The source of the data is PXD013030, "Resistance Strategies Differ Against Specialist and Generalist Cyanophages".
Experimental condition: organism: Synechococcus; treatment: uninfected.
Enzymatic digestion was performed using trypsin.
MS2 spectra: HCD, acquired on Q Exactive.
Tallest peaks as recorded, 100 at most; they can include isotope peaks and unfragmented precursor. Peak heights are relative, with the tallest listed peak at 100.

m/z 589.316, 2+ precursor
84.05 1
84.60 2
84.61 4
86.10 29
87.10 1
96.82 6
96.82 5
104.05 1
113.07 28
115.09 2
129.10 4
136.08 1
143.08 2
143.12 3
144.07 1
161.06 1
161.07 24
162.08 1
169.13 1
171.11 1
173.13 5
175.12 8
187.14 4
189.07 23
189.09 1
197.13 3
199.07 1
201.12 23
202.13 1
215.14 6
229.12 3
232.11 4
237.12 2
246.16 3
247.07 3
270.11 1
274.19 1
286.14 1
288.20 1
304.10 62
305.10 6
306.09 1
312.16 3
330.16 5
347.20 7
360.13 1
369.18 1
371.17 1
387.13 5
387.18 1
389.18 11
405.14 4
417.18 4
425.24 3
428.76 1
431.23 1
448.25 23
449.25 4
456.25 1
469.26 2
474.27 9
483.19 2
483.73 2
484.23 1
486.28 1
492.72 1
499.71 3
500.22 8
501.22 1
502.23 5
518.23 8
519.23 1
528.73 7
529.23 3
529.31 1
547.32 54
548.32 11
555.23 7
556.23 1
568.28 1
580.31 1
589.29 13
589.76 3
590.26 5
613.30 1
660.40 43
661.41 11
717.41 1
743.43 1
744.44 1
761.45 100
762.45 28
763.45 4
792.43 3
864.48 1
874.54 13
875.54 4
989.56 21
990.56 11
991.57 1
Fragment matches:
ion	m/z
y1	175.12
y2	246.16
y3	347.20
y4	448.25
y5	547.32
y6	660.40
y7	761.45
y8	874.54
y9	989.56
b2	189.07
b3	304.10
b4	417.18
b5	518.23
y4-17	431.23
y5-18	529.31
y7-18	743.43
y8-18^2	428.76
y9-18^2	486.28
b5-18	500.22
b6-18	613.30
a2	161.07
a4	389.18
prec-18^2	580.31
int. VT-28	173.13
int. IT-28	187.14
int. IT-18	197.13
int. VT	201.12
int. IT	215.14
int. DI	229.12
int. MD	247.07
int. DIT-18	312.16
int. DIT	330.16
immonium L/I	86.10
immonium M	104.05
immonium L/I iso1	87.10
a2 iso1	162.08
int. VT iso1	202.13
b3 iso1	305.10
y4 iso1	449.25
b5-18 iso1	501.22
b5 iso1	519.23
y5 iso1	548.32
y6 iso1	661.41
y7-18 iso1	744.44
y7 iso1	762.45
y7 iso2	763.45
y8 iso1	875.54
y9 iso1	990.56
y9 iso2	991.57
Possible sequences:
  GMDITIVTTAR (99%)
Mods: none | Monoisotopic mass: 1176.6173 Da | Matched intensity: 78% | Precursor neutral mass: 1176.617 Da | Order taken from the database: G1-M2